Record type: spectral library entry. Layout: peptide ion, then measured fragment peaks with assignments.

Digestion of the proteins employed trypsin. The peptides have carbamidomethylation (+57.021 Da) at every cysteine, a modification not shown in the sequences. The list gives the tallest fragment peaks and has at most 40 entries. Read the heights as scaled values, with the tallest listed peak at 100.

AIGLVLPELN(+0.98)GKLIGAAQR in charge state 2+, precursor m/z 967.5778
120.081 10
129.102 10
136.075 7
157.133 6 a2
175.118 14 y1
185.128 11 b2
213.159 5 LV internal
227.102 8 PE internal
242.149 22 b3
270.180 15 GLV internal
284.195 8 IGL internal
290.693 5
310.211 7 VLP internal
327.238 18 a4
340.186 8 LPE internal
341.217 30
355.232 30 b4
383.263 6 IGLV internal
409.279 7
426.306 19 a5
454.301 40 b5
465.338 5
502.271 10 y5
522.362 5
539.391 9 a6
567.385 7 b6
615.352 5 y6
684.384 16 y13++
728.433 5 y7
740.927 18 y14++
790.464 5 y15++
866.489 5
913.555 53 y9
981.266 5
1028.580 28 y10
1141.661 16 y11
1367.758 100 y13
1480.847 22 y14
1579.910 6 y15
1844.382 5
Reliability: 0.99

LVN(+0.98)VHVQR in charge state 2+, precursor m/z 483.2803
102.055 7
110.072 26 immonium H
117.026 7
120.081 12
129.102 28
136.075 20
137.925 6
147.112 9
171.113 7
175.118 39 y1
185.164 78 a2
187.107 14
213.160 19 b2
221.847 10
221.863 23
221.875 13
221.884 8
244.092 7
270.155 20 y4++
284.559 7
288.203 7
303.177 15 y2
319.690 17 y5++
328.186 27 b3
352.160 12 N(+0.98)VH internal
377.202 16 y6++
402.244 23 y3
426.737 13 y7++
436.927 7
485.814 6
529.612 6
539.303 51 y4
598.333 7
638.368 32 y5
697.083 7
705.330 7
753.337 8
753.401 100 y6
818.367 7
852.468 13 y7
Reliability: 0.99

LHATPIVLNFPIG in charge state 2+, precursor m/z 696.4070
120.081 82 immonium F
129.102 17
136.075 27
147.112 11
157.133 9
159.091 13
175.118 23
183.148 83 PI-CO internal
185.164 28 IV-CO internal
187.143 19
189.123 12 y2
191.117 8
201.122 11
211.143 67 PI internal
213.159 19 IV internal
215.138 14
219.112 19
228.134 18 LN internal
245.127 9 FP internal
251.150 17 b2
274.120 15
286.175 100 y3
322.186 13 b3
332.195 9
347.116 10
365.126 36
423.233 22 b4
433.242 16 y4
460.249 10
633.371 17 b6
684.405 10 PIVLNF internal
701.375 9
702.380 12
732.440 39 b7
845.523 16 b8
849.442 9
959.563 31 b9
1106.635 34 b10
1177.610 10
1178.599 17
Reliability: 0.99

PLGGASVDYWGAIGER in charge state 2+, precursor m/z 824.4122
120.081 10
129.102 8
136.075 14 immonium Y
147.112 6
171.112 9 LG internal
175.118 25 y1
183.148 100 a2
185.128 6 AI internal
197.127 6
201.122 9
211.143 39 b2
268.164 20 b3
272.123 8
283.139 8
325.186 12 b4
361.181 17 y3
368.227 19 a5
385.207 6
396.222 14 b5
465.244 10 b6-H2O
474.265 9 y4
483.255 8 b6
545.300 6 y5
581.373 12
602.323 31 y6
697.350 8 b8
744.439 13
788.402 32 y7
916.484 6
951.463 55 y8
1031.514 12
1066.490 66 y9
1132.559 17
1165.563 22 y10
1245.643 7
1252.590 44 y11
1323.624 12 y12
1380.649 16 y13
1437.669 79 y14
1550.758 12 y15
Reliability: 0.99

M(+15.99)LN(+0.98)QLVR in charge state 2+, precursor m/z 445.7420
120.081 13
129.102 12
136.075 10
141.102 9
143.118 26
149.044 15
158.092 7 y1-NH3
167.055 20
169.133 39
171.112 11
175.118 57 y1
180.101 8
185.164 25
197.128 11 b2-CH4SO
213.159 10
215.138 10
220.003 10
225.042 8
233.131 62 a2
239.102 8
257.160 6 y2-NH3
261.126 13 b2
274.187 23 y2
341.017 15
359.027 100
377.215 20
387.270 18 y3
413.740 30 precursor-CH4SO++
418.240 9
498.301 18 y4-NH3
515.329 56 y4
531.323 23
606.315 7
613.327 7 y5-NH3
614.361 24
630.355 88 y5
678.359 14
719.399 13
743.439 28 y6
753.423 76
Reliability: 0.98